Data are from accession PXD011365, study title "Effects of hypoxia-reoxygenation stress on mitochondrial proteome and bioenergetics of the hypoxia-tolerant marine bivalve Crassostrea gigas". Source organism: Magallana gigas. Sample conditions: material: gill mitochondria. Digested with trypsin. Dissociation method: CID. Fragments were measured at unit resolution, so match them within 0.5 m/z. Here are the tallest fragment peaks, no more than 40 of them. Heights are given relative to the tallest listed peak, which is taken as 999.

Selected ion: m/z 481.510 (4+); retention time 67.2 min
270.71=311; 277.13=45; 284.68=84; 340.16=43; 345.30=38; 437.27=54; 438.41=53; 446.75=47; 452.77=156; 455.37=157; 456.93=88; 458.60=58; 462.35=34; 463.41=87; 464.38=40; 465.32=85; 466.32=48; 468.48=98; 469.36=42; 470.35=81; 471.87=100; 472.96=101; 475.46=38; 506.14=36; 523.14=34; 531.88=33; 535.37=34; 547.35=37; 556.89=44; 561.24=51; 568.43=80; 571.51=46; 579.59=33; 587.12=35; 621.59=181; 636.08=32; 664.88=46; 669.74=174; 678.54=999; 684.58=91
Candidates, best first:
  NKDPINETVVELLSHSK [99%]
PTMs: none
Intensity explained: 51%
Bonds covered: 5 of 16
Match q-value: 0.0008
Observed mass: 1922.011 Da
Order not shown by the fragments: N1-P4, E7-E11, L13-K17
Explained peaks: 452.77 y12^3, 455.37 b4, 456.93 y8^2 or b8^2, 568.43 b5, 571.51 y5, 621.59 y11^2, 669.74 y12-H2O^2, 678.54 y12^2, 684.58 y6